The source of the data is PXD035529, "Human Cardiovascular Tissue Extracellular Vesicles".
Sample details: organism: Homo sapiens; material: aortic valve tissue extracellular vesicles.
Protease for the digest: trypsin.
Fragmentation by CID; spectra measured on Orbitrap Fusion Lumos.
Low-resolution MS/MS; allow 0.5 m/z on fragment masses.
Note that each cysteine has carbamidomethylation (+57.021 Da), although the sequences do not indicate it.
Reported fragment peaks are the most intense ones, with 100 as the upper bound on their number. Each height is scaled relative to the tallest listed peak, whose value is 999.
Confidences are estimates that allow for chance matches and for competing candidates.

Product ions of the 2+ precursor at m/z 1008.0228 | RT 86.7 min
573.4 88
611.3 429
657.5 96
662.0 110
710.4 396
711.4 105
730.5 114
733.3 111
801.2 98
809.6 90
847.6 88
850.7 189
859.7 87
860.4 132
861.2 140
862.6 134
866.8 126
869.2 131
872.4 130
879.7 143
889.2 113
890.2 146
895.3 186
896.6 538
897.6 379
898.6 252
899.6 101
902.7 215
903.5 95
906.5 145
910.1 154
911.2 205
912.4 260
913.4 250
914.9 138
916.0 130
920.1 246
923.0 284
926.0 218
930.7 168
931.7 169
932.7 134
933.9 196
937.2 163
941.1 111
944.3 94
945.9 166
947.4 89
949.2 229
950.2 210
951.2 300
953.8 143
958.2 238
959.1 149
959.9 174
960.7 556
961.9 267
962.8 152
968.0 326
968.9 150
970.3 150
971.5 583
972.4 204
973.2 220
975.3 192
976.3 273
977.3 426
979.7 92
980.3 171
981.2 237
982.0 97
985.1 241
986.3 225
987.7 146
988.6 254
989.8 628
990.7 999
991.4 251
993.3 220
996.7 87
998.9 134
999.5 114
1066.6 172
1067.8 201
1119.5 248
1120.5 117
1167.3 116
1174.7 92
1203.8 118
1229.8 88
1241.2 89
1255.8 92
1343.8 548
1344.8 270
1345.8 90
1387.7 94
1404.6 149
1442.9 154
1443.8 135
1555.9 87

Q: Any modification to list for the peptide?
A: Yes - dioxidation on M9.

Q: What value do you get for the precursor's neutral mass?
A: 2014.031 Da, found by subtracting 1.00728 from the m/z and multiplying the difference by 2.

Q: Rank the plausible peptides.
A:
  VASSDLVNM(diox)GISVVSYTLK (0.90)

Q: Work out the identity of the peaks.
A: 573.4 (b6), 611.3 (y5), 710.4 (y6), 711.4 (y6 M+1), 809.6 (y7), 896.6 (y8), 897.6 (y8 M+1), 1066.6 (y10), 1119.5 (b11), 1120.5 (b11 M+1), 1343.8 (y12), 1344.8 (y12 M+1), 1387.7 (b14-NH3), 1555.9 (y14)

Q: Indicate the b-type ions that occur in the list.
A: b6 and b11.